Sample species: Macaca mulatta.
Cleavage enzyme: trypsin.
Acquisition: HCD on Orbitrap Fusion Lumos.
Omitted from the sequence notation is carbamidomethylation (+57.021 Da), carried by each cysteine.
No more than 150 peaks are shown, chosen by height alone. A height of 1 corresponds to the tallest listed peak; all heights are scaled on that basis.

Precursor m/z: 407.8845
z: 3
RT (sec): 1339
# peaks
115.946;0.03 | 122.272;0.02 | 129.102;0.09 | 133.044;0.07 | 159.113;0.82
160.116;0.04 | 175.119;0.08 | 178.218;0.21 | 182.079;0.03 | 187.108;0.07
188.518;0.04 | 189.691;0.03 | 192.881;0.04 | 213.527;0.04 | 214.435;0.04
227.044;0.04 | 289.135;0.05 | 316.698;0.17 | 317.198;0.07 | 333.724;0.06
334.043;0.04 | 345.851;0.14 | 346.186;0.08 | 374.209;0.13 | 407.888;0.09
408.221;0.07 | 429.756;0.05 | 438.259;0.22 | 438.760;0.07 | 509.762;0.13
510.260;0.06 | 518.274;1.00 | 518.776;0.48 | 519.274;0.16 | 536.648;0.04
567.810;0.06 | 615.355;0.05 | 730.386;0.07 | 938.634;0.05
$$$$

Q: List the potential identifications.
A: SVCKDSTRIR, probability 99%

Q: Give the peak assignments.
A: 518.274 (y_8++), 159.113 (a_2+), 518.776 (y_8++ isotope), 438.259 (y_7++), 316.698 (y_5++), 519.274 (y_8++ 2nd isotope), 345.851 (y_8+++), 509.762 (y_8-NH3++), 374.209 (y_6++), 407.888 (precursor+++), 175.119 (y_1+), 346.186 (y_8+++ isotope), 408.221 (precursor+++ isotope), 133.044 (Imm-C(cam)), 730.386 (y_6-NH3+), 438.760 (y_7++ isotope), 187.108 (b_2+), 317.198 (y_5++ isotope), 567.810 (y_9++), 510.260 (y_8-NH3++ isotope), 615.355 (y_5-NH3+), 289.135 (int. CK), 160.116 (a_2+ isotope)